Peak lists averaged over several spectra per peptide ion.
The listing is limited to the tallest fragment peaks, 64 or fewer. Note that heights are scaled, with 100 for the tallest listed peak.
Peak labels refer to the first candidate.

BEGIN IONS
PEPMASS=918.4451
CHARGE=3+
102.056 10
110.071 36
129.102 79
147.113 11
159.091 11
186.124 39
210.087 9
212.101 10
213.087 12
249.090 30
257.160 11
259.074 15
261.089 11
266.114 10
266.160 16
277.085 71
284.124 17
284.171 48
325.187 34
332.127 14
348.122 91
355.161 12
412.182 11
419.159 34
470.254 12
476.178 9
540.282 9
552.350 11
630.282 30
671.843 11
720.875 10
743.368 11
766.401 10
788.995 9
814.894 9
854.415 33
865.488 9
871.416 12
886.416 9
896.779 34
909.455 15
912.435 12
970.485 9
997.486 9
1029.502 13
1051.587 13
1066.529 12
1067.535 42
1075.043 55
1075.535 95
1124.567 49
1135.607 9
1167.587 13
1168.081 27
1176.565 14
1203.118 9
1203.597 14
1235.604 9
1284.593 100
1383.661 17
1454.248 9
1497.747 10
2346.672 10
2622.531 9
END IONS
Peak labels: 147.113 is y1; 284.171 is y2; 470.254 is y3; 630.282 is y4; 743.368 is y5; 871.416 is y6; 970.485 is y7; 1067.535 is y8; 1124.567 is y9; 1284.593 is y10; 1383.661 is y11; 1075.535 is y18++; 1168.081 is y20++; 1203.597 is y21++; 277.085 is b2; 348.122 is b3; 419.159 is b4; 476.178 is b5; 1235.604 is b22++; 129.102 is y1-H2O; 266.160 is y2-H2O; 854.415 is y6-NH3; 1066.529 is y18-H2O++; 213.087 is b2-CH4SO; 259.074 is b2-H2O; 284.124 is b3-CH4SO; 355.161 is b4-CH4SO; 412.182 is b5-CH4SO; 540.282 is b6-CH4SO; 997.486 is b19-NH3++; 249.090 is a2; 912.435 is precursor-H2O+++; 186.124 is GK internal; 257.160 is AGK internal; 325.187 is PVQ internal; 102.056 is imm. E; 110.071 is imm. H; 159.091 is imm. W
Rank 1: M[+15.9949]EAAGKPTDKPN[+0.9840]LVC[+57.0215]GPVQIC[+57.0215]WHK (99%)
Mods: oxidation on M1, deamidation on N12, carbamidomethylation on C15 and carbamidomethylation on C21
Bonds covered: 16 of 23
Stretches of unproven order: M1-E2, P7-L13

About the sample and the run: This one is from Escherichia coli. Method used for fragmentation: HCD.